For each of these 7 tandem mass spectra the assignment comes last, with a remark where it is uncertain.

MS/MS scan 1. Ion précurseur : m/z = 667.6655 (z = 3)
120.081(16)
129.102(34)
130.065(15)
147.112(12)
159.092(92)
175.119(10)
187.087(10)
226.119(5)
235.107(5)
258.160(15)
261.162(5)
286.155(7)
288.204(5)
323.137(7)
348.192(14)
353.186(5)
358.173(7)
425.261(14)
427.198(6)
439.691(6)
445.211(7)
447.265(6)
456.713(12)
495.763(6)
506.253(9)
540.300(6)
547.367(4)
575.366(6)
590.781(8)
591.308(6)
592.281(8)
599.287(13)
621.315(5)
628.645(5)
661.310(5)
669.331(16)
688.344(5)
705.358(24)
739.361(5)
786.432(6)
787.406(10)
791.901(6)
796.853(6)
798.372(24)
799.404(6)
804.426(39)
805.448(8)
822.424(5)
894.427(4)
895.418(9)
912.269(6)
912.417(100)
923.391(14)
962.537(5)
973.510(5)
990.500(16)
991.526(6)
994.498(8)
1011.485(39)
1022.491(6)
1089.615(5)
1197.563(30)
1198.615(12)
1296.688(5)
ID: DNKSFLVWVNEEDHLR, probability 0.99
Mods: none
Molecular formula: C89H133N25O28
Calculated monoisotopic mass: 1999.9752 Da
Mass error: -0.3 ppm
Organism: Homo sapiens
Precursor neutral mass: 1999.975 Da
Residues the ladder does not order: D1-N2, E12-D13
Peak identities: [(912.417, "y7"), (159.092, "Imm-W"), (804.426, "b7"), (1011.485, "y8"), (1197.563, "y9"), (705.358, "b6"), (798.372, "y6"), (990.500, "b8"), (120.081, "Imm-F"), (669.331, "y5"), (258.160, "internal VW-CO"), (425.261, "y3"), (348.192, "internal SFL"), (599.287, "y9²⁺"), (456.713, "y7²⁺"), (787.406, "b7-NH3"), (175.119, "y1"), (506.253, "y8²⁺"), (592.281, "b5"), (590.781, "y9-NH3²⁺"), (358.173, "b3"), (445.211, "b4"), (286.155, "internal VW"), (427.198, "b4-H2O"), (447.265, "internal SFLV"), (495.763, "b8²⁺"), (591.308, "y14³⁺"), (288.204, "y2"), (235.107, "internal SF"), (822.424, "y13²⁺"), (353.186, "b6²⁺"), (261.162, "internal FL")]

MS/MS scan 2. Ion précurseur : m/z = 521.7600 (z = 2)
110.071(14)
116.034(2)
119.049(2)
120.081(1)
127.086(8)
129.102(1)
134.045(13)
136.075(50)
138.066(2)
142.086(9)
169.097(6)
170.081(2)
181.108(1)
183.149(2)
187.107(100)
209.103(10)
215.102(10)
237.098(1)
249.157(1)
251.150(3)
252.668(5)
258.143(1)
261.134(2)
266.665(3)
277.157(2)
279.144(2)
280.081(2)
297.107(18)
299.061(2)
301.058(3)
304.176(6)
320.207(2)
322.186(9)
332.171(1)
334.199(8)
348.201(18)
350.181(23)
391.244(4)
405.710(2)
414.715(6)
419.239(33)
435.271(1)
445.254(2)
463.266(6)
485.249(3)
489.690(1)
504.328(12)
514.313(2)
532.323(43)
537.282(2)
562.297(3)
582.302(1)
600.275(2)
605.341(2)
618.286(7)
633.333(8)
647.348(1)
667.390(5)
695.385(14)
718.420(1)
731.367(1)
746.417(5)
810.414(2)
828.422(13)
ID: DVPLHALYD, probability 0.90
Mods: none
Molecular formula: C48H71N11O15
Calculated monoisotopic mass: 1041.5131 Da
Mass error: -7.3 ppm
Organism: Homo sapiens
Precursor neutral mass: 1041.505 Da
Residues the ladder does not order: D1-V2
Peak identities: [(187.107, "a2"), (136.075, "Imm-Y"), (532.323, "internal PLHAL"), (419.239, "internal PLHA"), (297.107, "y2"), (348.201, "internal PLH"), (695.385, "internal PLHALY"), (110.071, "Imm-H"), (828.422, "y7"), (134.045, "y1"), (209.103, "internal HA"), (215.102, "b2"), (322.186, "internal LHA"), (633.333, "b6"), (618.286, "y5"), (414.715, "y7²⁺"), (746.417, "b7"), (485.249, "internal HALY"), (562.297, "b5"), (251.150, "internal LH"), (810.414, "y7-H2O"), (116.034, "y1-H2O"), (405.710, "y7-H2O²⁺"), (600.275, "y5-H2O"), (605.341, "a6"), (718.420, "a7"), (181.108, "internal HA-CO"), (435.271, "internal LHAL"), (731.367, "y6")]

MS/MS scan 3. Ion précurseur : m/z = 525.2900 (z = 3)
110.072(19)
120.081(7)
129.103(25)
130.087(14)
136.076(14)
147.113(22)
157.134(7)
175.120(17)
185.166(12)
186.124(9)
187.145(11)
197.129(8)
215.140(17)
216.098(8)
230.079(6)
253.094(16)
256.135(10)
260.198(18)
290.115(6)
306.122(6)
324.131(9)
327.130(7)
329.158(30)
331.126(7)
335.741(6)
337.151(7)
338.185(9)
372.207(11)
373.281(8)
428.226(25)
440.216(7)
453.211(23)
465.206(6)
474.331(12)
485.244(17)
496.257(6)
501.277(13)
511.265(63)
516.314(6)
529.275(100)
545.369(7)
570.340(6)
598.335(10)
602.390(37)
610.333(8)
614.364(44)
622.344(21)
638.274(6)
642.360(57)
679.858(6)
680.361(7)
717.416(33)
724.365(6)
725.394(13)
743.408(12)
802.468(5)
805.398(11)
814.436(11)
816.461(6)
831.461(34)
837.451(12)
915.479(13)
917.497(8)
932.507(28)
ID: [Carbamyl]-IGDVTITNDGATILK, probability 0.99
Mods: carbamylation on the N-terminus
Molecular formula: C67H116N18O25
Calculated monoisotopic mass: 1572.8359 Da
Mass error: +7.8 ppm
Organism: Homo sapiens
Precursor neutral mass: 1572.848 Da
Residues the ladder does not order: I1-I6
Peak identities: [(602.390, "y6"), (831.461, "y8"), (717.416, "y7"), (932.507, "y9"), (129.103, "a1"), (147.113, "y1"), (260.198, "y2"), (130.087, "y1-NH3"), (915.479, "y9-NH3"), (474.331, "y4"), (814.436, "y8-NH3"), (187.145, "y3²⁺"), (186.124, "a2"), (373.281, "y3"), (331.126, "internal TND"), (545.369, "y5")]

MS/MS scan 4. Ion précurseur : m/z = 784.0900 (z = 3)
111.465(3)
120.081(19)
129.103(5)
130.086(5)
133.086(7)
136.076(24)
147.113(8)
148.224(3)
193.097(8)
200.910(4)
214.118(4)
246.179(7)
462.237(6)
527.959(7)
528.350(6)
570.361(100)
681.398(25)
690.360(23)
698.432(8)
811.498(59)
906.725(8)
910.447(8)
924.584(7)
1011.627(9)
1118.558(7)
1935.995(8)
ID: GYPGGIHEVSVNQSLLQPLNVK isolated at M+1, probability 0.90
Mods: none
Molecular formula: C105H169N29O32
Calculated monoisotopic mass: 2348.2488 Da
Organism: Homo sapiens
Precursor neutral mass: 2349.248 Da (M+1 peak)
Residues the ladder does not order: G1-V9, S10-Q13, P18-N20
Peak identities: [(570.361, "y5"), (811.498, "y7"), (681.398, "y6-NH3"), (136.076, "Imm-Y"), (1011.627, "y9"), (193.097, "a2"), (698.432, "y6"), (147.113, "y1"), (910.447, "b9"), (924.584, "y8"), (246.179, "y2"), (130.086, "y1-NH3"), (129.103, "y1-H2O"), (214.118, "internal VN")]

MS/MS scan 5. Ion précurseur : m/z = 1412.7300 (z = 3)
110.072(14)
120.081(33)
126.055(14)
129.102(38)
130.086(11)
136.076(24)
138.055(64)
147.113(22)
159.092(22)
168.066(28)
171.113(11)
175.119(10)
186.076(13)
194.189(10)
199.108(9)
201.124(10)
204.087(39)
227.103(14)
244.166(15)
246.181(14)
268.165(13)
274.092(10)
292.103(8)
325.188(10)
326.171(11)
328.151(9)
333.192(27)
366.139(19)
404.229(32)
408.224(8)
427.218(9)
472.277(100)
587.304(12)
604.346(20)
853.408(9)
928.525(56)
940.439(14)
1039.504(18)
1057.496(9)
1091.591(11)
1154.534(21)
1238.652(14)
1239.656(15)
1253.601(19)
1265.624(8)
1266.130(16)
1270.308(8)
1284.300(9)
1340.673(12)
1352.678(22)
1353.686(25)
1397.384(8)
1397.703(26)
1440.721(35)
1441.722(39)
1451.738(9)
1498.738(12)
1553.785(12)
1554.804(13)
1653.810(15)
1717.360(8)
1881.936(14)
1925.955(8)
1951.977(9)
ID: [Carbamyl]-PSVFLFPPKPKDTLMISRTPEVTC[Carbamidomethyl]VVVDVSHEDPEVK, probability 0.70; alternatively ANPTVTLFPPSSEELQANKATLVC[Carbamidomethyl]LISDFYPGAVTVAWK isolated at M+1, probability 0.20
Precursor neutral mass: 4235.168 Da
Peak identities (top candidate): [(472.277, "y4"), (129.102, "y1-H2O"), (120.081, "Imm-F"), (1353.686, "y12 13C"), (147.113, "y1"), (1352.678, "y12"), (1154.534, "y10"), (1253.601, "y11"), (1039.504, "y9"), (246.181, "y2"), (110.072, "Imm-H"), (940.439, "y8"), (587.304, "y5"), (326.171, "internal PEV"), (1091.591, "b19-NH3²⁺"), (130.086, "y1-NH3"), (427.218, "internal TPEV"), (328.151, "internal TPE"), (1451.738, "y13"), (853.408, "y7")]

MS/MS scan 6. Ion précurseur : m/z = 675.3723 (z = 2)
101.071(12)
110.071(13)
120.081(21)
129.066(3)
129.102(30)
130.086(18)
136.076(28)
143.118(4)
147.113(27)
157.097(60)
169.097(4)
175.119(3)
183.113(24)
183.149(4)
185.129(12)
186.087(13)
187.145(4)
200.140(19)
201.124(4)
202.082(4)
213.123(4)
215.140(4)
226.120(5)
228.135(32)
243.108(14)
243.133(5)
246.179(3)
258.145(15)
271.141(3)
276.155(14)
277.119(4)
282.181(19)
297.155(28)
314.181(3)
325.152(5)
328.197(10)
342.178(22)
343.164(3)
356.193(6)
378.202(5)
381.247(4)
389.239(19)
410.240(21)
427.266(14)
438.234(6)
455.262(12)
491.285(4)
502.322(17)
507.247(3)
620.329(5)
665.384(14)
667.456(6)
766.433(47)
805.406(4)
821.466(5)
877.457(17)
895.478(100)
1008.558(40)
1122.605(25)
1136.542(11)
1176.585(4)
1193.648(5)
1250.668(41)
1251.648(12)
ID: VGANIETYLLEK, probability 0.99
Mods: none
Molecular formula: C61H100N14O20
Calculated monoisotopic mass: 1348.7238 Da
Mass error: +4.6 ppm
Precursor neutral mass: 1348.730 Da
Residues the ladder does not order: none
Peak identities: [(895.478, "y7"), (157.097, "b2"), (766.433, "y6"), (1250.668, "y11"), (1008.558, "y8"), (228.135, "b3"), (129.102, "a2"), (136.076, "Imm-Y"), (147.113, "y1"), (1122.605, "y9"), (342.178, "b4"), (389.239, "y3"), (200.140, "a3"), (130.086, "y1-NH3"), (502.322, "y4"), (877.457, "y7-H2O"), (258.145, "y2-H2O"), (243.108, "internal GAN"), (665.384, "y5"), (276.155, "y2"), (427.266, "a5"), (186.087, "internal AN"), (455.262, "b5"), (101.071, "internal GA-CO"), (356.193, "internal GANI"), (438.234, "b5-NH3"), (1193.648, "y10"), (243.133, "internal IE"), (378.202, "internal TYL"), (325.152, "b4-NH3"), (215.140, "internal IE-CO"), (491.285, "internal TYLL"), (507.247, "internal IETY"), (129.066, "internal GA"), (314.181, "a4")]

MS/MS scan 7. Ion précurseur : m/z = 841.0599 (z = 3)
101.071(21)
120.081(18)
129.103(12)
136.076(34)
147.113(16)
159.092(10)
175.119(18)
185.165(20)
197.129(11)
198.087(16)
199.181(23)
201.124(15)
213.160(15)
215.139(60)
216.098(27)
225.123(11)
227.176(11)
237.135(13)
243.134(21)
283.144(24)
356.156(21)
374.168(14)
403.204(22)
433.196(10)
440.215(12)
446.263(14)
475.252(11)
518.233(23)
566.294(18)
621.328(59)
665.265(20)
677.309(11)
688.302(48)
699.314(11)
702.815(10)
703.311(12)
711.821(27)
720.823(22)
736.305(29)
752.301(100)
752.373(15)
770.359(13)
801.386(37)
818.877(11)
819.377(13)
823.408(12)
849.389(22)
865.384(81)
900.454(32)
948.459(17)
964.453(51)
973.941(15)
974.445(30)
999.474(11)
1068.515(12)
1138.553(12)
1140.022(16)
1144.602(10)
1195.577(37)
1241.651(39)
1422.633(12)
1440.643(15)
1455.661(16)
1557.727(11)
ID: ELSQMQTHISDTSVVLSM[Oxidation]DNNR, probability 0.90
Mods: oxidation on M18
Molecular formula: C101H169N31O40S2
Calculated monoisotopic mass: 2520.1585 Da
Mass error: -0.2 ppm
Precursor neutral mass: 2520.158 Da
Residues the ladder does not order: E1-L2, S3-I9, S10-V14
Peak identities: [(752.301, "y6"), (865.384, "y7"), (215.139, "a2"), (964.453, "y8"), (688.302, "y6-CH4SO"), (801.386, "y7-CH4SO"), (900.454, "y8-CH4SO"), (518.233, "y4"), (720.823, "b13-H2O²⁺"), (403.204, "y3"), (101.071, "Imm-Q"), (243.134, "b2"), (665.265, "y5"), (175.119, "y1"), (1140.022, "y20²⁺"), (1440.643, "b13-H2O"), (770.359, "b14-H2O²⁺"), (440.215, "b4-H2O"), (1068.515, "b9"), (677.309, "b12-H2O²⁺"), (1557.727, "b14"), (699.314, "b6-H2O"), (225.123, "b2-H2O"), (433.196, "y7²⁺")]

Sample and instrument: This sample is of Homo sapiens origin. The peptide ions were fragmented by HCD.